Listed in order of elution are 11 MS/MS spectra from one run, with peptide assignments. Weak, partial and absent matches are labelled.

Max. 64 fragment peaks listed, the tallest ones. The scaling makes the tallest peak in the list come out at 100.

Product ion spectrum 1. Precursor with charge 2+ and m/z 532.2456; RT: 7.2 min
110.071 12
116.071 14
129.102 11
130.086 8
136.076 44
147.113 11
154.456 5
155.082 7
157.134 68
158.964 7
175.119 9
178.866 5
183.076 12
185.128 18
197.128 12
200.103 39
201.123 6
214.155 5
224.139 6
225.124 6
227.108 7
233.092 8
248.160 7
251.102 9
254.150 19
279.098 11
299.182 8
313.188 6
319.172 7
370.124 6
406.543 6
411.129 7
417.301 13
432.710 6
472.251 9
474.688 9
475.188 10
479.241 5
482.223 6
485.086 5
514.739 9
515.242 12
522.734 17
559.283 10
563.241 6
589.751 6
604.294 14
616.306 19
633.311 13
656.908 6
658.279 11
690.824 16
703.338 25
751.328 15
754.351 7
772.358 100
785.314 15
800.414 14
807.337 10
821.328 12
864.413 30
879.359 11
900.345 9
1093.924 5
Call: no peptide assigned

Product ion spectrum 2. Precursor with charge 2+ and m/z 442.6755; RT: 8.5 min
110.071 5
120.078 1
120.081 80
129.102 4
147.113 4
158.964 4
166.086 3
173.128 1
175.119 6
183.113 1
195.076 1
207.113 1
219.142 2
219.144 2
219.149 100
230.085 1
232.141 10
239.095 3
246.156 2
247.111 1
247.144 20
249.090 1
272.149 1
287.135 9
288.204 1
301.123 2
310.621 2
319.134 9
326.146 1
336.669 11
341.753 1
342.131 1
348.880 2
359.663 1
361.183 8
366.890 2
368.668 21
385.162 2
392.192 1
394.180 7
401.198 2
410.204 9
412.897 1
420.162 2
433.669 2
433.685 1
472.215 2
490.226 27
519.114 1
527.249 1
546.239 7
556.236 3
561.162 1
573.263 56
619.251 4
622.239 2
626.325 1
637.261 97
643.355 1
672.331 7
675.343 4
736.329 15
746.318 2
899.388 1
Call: unassigned
Some peaks fit a peptide that may have been co-isolated: FVM[+15.9949]EEGR, 2+, precursor 442.20. Ions: y1 175.119, y2 232.141, b2 247.144, y3 361.183, b3 394.180, y4 490.226, y5 637.261, y6 736.329

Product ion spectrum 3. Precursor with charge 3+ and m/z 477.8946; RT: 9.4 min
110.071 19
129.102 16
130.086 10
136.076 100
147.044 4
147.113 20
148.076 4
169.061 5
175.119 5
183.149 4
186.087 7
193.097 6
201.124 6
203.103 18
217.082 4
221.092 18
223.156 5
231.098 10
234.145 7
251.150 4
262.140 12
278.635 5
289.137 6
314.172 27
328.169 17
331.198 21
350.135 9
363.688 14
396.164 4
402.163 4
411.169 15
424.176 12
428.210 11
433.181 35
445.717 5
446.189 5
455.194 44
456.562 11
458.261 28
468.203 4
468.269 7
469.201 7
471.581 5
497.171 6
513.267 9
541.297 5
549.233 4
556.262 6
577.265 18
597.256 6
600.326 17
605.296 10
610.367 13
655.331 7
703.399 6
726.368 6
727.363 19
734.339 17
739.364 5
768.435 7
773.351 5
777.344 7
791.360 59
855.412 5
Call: not identified
Some peaks fit a peptide that may have been co-isolated: YGEM[+15.9949]PVDK, 2+, precursor 477.72. Ions: y1 147.113, b2 221.092, y2 262.140, b3 350.135, y4 458.261, b4 497.171, y5 605.296, y6 734.339, y7 791.360

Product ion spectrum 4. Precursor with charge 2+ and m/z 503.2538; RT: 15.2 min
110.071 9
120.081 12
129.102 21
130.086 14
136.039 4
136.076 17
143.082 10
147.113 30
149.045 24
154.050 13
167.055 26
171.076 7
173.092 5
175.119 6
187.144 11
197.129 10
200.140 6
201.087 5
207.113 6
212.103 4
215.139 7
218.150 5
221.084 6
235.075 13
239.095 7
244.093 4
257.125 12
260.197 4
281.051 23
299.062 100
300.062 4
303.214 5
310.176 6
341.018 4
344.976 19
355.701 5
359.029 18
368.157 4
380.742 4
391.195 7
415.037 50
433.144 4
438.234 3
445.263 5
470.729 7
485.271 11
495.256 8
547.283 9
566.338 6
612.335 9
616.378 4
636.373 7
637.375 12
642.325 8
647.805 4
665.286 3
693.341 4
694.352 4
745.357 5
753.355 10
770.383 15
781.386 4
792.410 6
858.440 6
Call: not identified

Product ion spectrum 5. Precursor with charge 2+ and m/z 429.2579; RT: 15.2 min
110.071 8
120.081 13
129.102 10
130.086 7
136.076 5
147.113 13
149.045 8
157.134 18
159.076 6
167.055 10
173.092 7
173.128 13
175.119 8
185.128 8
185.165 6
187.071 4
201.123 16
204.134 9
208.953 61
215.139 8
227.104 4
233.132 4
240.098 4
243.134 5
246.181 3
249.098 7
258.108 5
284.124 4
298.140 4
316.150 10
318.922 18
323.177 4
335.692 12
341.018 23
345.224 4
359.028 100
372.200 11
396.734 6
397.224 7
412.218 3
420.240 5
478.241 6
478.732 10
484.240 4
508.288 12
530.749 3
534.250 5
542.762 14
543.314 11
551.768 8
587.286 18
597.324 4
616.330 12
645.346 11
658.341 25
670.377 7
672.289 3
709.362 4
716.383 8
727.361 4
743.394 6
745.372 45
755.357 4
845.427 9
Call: unassigned

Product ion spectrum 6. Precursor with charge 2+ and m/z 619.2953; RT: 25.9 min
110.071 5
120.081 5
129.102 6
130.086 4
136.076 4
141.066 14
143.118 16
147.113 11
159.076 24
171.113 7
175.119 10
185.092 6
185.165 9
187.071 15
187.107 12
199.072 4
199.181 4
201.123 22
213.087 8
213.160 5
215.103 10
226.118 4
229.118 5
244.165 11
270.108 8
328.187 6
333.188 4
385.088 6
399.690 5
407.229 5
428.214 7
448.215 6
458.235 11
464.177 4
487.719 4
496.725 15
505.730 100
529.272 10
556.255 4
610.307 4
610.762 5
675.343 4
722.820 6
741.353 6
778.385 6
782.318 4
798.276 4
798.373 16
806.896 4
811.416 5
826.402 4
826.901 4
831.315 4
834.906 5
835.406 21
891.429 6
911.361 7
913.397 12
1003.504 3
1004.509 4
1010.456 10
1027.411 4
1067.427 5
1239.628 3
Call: no peptide assigned

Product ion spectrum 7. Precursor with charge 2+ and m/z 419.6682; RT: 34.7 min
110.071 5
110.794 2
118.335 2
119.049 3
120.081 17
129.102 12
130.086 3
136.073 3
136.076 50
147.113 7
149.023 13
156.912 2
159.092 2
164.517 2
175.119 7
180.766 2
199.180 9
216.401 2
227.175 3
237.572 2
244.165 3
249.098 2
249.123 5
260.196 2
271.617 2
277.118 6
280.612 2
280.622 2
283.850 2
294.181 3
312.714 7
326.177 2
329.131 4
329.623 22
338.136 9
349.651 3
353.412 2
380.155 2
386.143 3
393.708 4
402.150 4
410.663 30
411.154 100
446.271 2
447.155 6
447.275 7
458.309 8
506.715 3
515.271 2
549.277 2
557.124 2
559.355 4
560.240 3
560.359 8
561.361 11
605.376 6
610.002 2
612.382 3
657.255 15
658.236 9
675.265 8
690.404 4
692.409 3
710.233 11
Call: not identified

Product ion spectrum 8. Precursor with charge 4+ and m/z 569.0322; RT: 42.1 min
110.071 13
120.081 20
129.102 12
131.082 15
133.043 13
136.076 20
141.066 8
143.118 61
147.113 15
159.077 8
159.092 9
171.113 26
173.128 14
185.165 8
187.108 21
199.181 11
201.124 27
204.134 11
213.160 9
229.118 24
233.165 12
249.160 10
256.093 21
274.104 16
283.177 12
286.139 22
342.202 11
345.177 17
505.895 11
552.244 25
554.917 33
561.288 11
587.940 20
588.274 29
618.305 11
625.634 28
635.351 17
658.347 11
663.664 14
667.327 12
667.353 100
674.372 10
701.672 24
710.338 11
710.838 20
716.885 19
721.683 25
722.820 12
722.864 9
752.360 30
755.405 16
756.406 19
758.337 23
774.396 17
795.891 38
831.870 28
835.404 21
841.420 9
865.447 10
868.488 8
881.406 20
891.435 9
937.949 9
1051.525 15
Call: no confident match

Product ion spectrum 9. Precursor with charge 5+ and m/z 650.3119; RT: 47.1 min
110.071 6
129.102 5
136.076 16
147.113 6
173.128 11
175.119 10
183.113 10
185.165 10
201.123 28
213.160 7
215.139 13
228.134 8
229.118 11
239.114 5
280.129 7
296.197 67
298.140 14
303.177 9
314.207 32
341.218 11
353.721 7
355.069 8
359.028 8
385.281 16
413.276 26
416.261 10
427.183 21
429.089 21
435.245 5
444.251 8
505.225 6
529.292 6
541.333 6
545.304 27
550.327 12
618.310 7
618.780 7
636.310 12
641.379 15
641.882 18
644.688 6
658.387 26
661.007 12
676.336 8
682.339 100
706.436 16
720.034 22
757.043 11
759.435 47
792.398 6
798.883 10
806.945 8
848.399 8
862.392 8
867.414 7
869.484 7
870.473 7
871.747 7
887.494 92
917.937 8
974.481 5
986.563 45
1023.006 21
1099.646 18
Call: no confident match

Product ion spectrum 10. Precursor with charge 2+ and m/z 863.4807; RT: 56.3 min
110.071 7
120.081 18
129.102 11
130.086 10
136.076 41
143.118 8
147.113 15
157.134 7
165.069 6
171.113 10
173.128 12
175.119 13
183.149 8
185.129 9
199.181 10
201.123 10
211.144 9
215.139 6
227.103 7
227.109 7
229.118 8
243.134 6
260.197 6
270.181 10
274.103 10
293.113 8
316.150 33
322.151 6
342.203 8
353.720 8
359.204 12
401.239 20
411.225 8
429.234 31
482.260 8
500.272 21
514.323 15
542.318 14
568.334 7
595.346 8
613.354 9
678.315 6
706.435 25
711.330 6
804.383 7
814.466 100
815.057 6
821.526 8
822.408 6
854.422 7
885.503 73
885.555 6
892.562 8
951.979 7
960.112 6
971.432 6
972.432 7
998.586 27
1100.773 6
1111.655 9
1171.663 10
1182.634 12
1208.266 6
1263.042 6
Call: not identified

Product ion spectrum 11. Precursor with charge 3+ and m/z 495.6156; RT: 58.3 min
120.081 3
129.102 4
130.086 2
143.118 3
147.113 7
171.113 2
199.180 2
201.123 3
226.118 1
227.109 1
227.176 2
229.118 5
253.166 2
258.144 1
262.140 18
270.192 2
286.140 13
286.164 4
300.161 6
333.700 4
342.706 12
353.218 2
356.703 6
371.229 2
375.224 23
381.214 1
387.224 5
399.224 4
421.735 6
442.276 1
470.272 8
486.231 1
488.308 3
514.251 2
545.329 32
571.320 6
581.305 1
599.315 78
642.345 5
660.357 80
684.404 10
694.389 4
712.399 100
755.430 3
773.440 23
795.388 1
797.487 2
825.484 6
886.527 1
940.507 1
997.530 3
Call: IRAEELLDGILDK
Probability correct: 0.99
Other candidates: none
Modified residues: none
Cleavages seen: 10 of 12
Annotation:
ion	m/z
y1-H2O	129.102
y1-NH3	130.086
int(GI-CO)	143.118
y1	147.113
int(GI)	171.113
int(LL-CO)	199.180
int(LD-CO)	201.123
int(LL)	227.176
int(LD)	229.118
b2-NH3	253.166
y2	262.140
b2	270.192
int(LDG)	286.140
b5++	300.161
b6++	356.703
y3	375.224
y7++	387.224
int(LLDG)	399.224
a4	442.276
b4	470.272
int(RAEE)	486.231
y4	488.308
y5	545.329
a5	571.320
b5-H2O	581.305
b5	599.315
y6-H2O	642.345
y6	660.357
a6	684.404
b6-H2O	694.389
b6	712.399
y7-H2O	755.430
y7	773.440
a7	797.487
b7	825.484
y8	886.527
b8	940.507
b9	997.530

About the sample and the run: This sample is of Homo sapiens origin. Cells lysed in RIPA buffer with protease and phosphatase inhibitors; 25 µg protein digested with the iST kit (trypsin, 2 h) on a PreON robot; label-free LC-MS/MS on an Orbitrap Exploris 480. Sample details: material: PBMC-derived macrophages; treatment: IFN-gamma; dose: 10 ng/mL; time: 48 h; medium: RPMI-1640 with 5% human serum and M-CSF. The proteins underwent trypsin digestion. The instrument in this experiment was Orbitrap Exploris 480; ions were fragmented by HCD.